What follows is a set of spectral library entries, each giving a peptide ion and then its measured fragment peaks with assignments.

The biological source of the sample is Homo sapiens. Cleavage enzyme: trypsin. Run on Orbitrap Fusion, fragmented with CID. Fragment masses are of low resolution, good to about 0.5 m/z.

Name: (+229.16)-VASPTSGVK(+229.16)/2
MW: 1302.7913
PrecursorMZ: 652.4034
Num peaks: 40
230.2 56
301.2 32 a1
329.3 51 b1
376.3 53 y1
400.3 50 b2
459.2 14 a3
487.3 82 b3
488.2 15 b3 isotope
532.5 17 y3
560.1 22
561.3 12
606.2 12
612.5 18
619.4 18 y4
620.6 35
629.6 14
630.7 46
634.4 37
636.6 11
637.6 21
640.8 13
641.9 11
643.2 78 p-H2O 2+
643.9 54
646.4 10
817.5 100 y6
818.5 28 y6 isotope
829.4 11 b7
904.5 48 y7
905.5 17 y7 isotope
928.6 23 b8
929.5 11 b8 isotope
975.6 75 y8
976.6 27 y8 isotope
1074.6 21
1145.7 27
1146.7 35
1147.7 24
1148.7 52
1149.6 34
How sure: confident, 99%

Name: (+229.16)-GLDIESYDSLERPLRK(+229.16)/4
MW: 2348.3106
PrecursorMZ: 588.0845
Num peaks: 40
230.2 24
300.2 30
301.0 16
376.3 15 y1
410.1 100 y8 3+
410.9 12
436.0 10
506.1 16
515.3 38 b3
531.9 53 y11 3+
561.3 10
562.4 11
564.7 17
566.7 47
567.7 19
572.4 9
574.9 9 y12 3+
576.1 12
577.2 46
579.1 14
601.4 10
606.0 11
609.5 10
612.5 32 y13 3+
614.6 15 y8 2+
628.5 11 b4
629.3 12
638.6 13
663.3 14
664.5 43
665.3 53
671.9 11 y9 2+
726.4 9 b11 2+
731.5 33
732.3 26
757.4 16 b5
758.5 11
788.5 18
844.5 12 b6
1122.6 17 b8
How sure: confident, 98%

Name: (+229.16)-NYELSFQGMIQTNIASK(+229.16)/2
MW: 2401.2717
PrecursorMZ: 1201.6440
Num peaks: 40
463.3 23 y2
534.4 27 y3
636.3 58 b3
749.3 36 b4
836.4 33 b5
862.5 37 y6
990.5 66 y7
1021.2 35
1103.6 27 y8
1111.6 100 b7
1141.4 19
1160.6 61
1161.4 32
1162.2 41
1168.7 73 b8
1184.0 56
1192.9 70 p-H2O 2+
1206.3 20
1218.8 19
1228.6 19
1234.7 19 y9
1249.2 32
1255.5 30
1256.8 24
1291.7 86 y10
1299.6 49 b9
1300.7 32 b9 isotope
1329.7 22
1337.7 23
1345.8 20
1362.8 52
1412.7 47 b10
1419.9 33 y11
1436.1 20
1474.7 23
1540.7 26 b11
1566.9 33 y12
1641.8 19 b12
1653.8 38 y13
1767.2 22
How sure: confident, 99%

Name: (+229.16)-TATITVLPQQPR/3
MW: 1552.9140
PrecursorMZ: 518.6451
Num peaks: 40
272.2 4 y2
313.3 17 y5 2+
350.3 4
359.4 3
369.8 8 y6 2+
378.3 5
399.8 35 b6-H2O 2+
400.8 3
408.9 42 b6 2+
410.0 4
464.1 6
465.4 100 b7 2+
466.4 4
470.0 6 y8 2+
472.3 8
503.1 5
504.3 4
508.3 11
538.1 5
556.8 6
567.2 22
584.3 8
585.3 3
589.0 13
600.3 5
616.4 4 b4
617.4 3
625.3 86 y5
626.3 31 y5 isotope
627.3 7
629.1 4
630.0 3
631.4 4
642.2 4
717.4 5 b5
738.5 9 y6
739.4 3 y6 isotope
816.5 14 b6
817.5 5 b6 isotope
929.7 6 b7
How sure: confident, 99%